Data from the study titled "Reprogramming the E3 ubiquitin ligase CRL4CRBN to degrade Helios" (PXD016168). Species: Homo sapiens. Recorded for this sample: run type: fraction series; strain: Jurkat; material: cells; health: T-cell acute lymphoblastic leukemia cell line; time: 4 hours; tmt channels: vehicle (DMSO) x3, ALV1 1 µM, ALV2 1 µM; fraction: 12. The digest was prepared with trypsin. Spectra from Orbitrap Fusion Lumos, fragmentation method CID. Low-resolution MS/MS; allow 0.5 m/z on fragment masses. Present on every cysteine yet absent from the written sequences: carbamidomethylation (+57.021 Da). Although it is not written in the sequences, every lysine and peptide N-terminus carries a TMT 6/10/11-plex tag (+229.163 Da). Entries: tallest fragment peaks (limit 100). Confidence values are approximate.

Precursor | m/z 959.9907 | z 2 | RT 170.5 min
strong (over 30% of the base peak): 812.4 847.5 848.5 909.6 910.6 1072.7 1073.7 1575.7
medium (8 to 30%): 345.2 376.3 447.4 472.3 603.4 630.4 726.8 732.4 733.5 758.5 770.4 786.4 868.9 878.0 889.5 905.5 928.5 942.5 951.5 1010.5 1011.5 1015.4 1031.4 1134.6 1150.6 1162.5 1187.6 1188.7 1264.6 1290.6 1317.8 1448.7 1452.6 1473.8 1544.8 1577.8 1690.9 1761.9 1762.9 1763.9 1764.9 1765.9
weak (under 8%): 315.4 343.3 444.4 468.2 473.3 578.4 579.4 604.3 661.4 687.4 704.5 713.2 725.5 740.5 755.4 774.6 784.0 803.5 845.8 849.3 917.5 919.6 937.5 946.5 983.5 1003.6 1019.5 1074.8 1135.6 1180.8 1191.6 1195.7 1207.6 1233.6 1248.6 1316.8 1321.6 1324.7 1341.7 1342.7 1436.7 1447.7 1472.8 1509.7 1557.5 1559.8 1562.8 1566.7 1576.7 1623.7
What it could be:
  LEMEDYPSFMAK (confidence 99%)
Elemental formula: C81[13C]8H137N15[15N]2O25S2
Intensity explained: 29%
Bonds covered: 11 of 11
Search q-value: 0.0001
Taxon: Homo sapiens
Observed mass: 1917.967 Da
Fragment ions:
  315.4 a1
  343.3 b1
  376.3 y1
  444.4 a2
  447.4 y2
  472.3 b2
  473.3 b2 isotope
  578.4 y3
  603.4 b3
  604.3 b3 isotope
  704.5 a4
  725.5 y4
  732.4 b4
  812.4 y5
  847.5 b5
  909.6 y6
  1010.5 b6
  1072.7 y7
  1187.6 y8
  1316.8 y9
  1341.7 b9
  1447.7 y10
  1472.8 b10